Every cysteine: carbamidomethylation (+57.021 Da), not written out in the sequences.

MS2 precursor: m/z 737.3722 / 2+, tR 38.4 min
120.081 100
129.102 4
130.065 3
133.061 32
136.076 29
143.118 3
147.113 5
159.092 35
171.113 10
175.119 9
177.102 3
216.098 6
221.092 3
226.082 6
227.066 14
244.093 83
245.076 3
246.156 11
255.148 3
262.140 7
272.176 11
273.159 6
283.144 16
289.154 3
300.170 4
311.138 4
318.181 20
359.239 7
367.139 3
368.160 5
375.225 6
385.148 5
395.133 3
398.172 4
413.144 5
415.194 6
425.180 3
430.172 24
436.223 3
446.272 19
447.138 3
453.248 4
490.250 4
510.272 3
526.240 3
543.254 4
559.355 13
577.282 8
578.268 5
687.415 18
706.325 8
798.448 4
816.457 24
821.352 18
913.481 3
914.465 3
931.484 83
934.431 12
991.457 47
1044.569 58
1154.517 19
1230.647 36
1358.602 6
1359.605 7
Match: DQWLDEQLSIAR
Match confidence: 0.99
PTMs: none | Chemical formula: C64H100N18O22 | Share of listed intensity explained: 53% | From protein: Serine/threonine-protein phosphatase CPPED1 (CPPED1, Q9BRF8) | Protein positions: 182-193 | Protein's organism: Homo sapiens | Order taken from the database: D1-Q2
Labelled peaks:
159.09 → W immonium
175.12 → y1+
216.10 → a2+
226.08 → b2-H2O+
227.07 → b2-NH3+
244.09 → b2+
245.08 → internal DE
246.16 → y2+
272.18 → internal WL-CO
300.17 → internal WL
359.24 → y3+
413.14 → b3-NH3+
430.17 → b3+
446.27 → y4+
543.25 → b4+
559.36 → y5+
687.42 → y6+
798.45 → y7-H2O+
816.46 → y7+
913.48 → y8-H2O+
914.47 → y8-NH3+
931.48 → y8+
1044.57 → y9+
1230.65 → y10+
Looks chimeric with: LGFYGLDESDLDK (2+, m/z 736.35): y1+ 147.11, b2+ 171.11, y2+ 262.14, b3+ 318.18, y3+ 375.23, y4+ 490.25, y5+ 577.28, y6+ 706.33, y7+ 821.35, y8+ 934.43, y9+ 991.46, y10+ 1154.52, y12+ 1358.60

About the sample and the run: Taxon: Homo sapiens. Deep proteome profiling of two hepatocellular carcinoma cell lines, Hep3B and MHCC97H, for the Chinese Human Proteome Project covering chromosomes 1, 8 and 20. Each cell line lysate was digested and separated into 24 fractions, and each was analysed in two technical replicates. Sample details: run type: fraction series; strain: Hep3B; material: cells; health: hepatocellular carcinoma; method: Q Exactive, data-dependent LC-MS/MS; fraction: fraction 2. Fragmentation technique: HCD.